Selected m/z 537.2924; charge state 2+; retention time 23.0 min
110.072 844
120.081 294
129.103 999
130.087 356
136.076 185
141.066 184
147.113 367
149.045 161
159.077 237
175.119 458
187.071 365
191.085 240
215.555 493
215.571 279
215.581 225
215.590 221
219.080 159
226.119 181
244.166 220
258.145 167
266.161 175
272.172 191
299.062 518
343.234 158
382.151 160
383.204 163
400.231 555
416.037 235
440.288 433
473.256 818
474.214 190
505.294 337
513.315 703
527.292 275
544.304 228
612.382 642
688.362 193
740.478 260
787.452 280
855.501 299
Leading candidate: M[Oxidation]ADKVLPQR
Estimated probability: 99%
Chemical formula: C45H80N14O14S
Monoisotopic mass: 1072.5699 Da
Mass error: +0.3 ppm
Bond coverage: 6 of 8
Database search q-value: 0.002
Measured neutral mass: 1072.570 Da
Annotation: 175.119 [y1], 191.085 [a2], 219.080 [b2], 383.204 [y3-NH3], 400.231 [y3], 505.294 [p-CH4SO++], 513.315 [y4], 612.382 [y5], 740.478 [y6], 855.501 [y7]

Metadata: Conditions of this sample: material: SDS-PAGE gel band of immunoprecipitate; treatment: immunoprecipitation with monoclonal antibody; extract: antibody pull-down, in-gel digest. enzyme=trypsin. Method used for fragmentation: HCD.